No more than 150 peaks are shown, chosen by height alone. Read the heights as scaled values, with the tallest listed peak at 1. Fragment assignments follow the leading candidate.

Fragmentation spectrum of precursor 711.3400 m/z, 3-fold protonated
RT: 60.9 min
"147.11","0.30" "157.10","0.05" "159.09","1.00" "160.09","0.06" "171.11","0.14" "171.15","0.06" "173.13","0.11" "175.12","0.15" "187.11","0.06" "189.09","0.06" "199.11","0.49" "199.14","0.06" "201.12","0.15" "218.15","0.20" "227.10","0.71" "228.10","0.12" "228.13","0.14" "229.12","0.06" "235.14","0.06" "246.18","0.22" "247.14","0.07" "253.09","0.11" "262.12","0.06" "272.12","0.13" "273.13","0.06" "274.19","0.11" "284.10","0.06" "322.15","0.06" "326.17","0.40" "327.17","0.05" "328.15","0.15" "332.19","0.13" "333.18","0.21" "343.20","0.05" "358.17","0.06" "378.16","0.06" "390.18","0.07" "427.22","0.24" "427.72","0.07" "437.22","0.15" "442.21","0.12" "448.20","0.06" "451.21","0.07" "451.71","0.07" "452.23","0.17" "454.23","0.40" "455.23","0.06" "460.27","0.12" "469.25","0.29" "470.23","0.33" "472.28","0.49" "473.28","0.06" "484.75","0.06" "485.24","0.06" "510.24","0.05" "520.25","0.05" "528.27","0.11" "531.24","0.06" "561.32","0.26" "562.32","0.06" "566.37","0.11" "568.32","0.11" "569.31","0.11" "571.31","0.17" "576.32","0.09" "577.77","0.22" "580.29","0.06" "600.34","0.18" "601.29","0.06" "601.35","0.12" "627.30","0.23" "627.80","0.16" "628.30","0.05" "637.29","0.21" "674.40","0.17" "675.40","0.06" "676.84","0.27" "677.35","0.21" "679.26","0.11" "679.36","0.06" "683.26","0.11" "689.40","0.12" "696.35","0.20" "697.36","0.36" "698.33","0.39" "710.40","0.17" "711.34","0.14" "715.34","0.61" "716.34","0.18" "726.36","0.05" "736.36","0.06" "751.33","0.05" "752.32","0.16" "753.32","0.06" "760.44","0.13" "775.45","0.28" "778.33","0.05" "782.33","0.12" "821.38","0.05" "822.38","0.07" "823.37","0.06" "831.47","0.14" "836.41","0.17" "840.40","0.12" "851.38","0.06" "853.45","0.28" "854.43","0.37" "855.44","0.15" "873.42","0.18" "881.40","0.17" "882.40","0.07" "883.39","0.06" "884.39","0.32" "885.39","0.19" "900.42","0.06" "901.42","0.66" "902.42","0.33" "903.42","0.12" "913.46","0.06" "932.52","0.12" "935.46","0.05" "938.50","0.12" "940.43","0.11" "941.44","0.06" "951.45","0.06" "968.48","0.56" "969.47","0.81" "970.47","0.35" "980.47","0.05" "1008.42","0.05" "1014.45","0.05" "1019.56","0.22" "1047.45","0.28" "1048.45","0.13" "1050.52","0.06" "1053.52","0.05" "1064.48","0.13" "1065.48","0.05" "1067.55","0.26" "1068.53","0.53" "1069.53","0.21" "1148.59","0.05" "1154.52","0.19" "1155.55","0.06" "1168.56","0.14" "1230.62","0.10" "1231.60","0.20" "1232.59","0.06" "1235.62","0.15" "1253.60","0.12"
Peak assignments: 147.11 is y1 +K, 218.15 is y2 +A, 333.18 is y3 +N[Deamidated], 470.23 is y4 +H, 569.31 is y5 +V, 854.43 is y8 +GVE, 969.47 is y9 +D, 485.24 is y9^2, 1068.53 is y10 +V, 1231.60 is y11 +Y, 227.10 is b2 +PE, 326.17 is b3 +V, 454.23 is b4 +Q, 715.34 is b6 +FN, 901.42 is b7 +W, 1064.48 is b8 +Y, 900.42 is b15^2, 201.12 is y2-17, 452.23 is y4-18, 951.45 is y9-18, 1050.52 is y10-18, 884.39 is b7-17, 1047.45 is b8-17, 199.11 is a2, 873.42 is a7, 711.34 is prec^3, 157.10 is int. GV, 228.13 is int. VQ, 229.12 is int. EV, 253.09 is int. HN[Deamidated], 262.12 is int. FN, 272.12 is int. VDG, 378.16 is int. YVD, 390.18 is int. QFN, 448.20 is int. FNW, 159.09 is immonium W, 160.09 is immonium W isotope, 228.10 is b2 isotope, 327.17 is b3 isotope, 455.23 is b4 isotope, 716.34 is b6 isotope, 855.44 is y8 isotope, 885.39 is b7-17 isotope, 902.42 is b7 isotope, 903.42 is b7 2nd isotope, 970.47 is y9 isotope, 1048.45 is b8-17 isotope, 1065.48 is b8 isotope, 1069.53 is y10 isotope, 1232.59 is y11 isotope
Proposed peptide: PEVQFNWYVDGVEVHN[Deamidated]AK, likely; or PEVQFNWYVDGVEVHNAK as its M+1 isotope, long shot
Neutral mass: 2130.998 Da

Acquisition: Species: Homo sapiens. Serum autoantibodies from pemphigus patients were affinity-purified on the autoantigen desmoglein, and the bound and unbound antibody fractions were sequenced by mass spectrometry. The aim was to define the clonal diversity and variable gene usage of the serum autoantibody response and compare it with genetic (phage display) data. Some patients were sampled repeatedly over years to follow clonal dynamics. The sample: material: serum antibodies; clinical group: pemphigus; extract: desmoglein affinity-purified (bound) fraction; method: LC-MS/MS, Q Exactive Plus. Peptide fragmentation: HCD.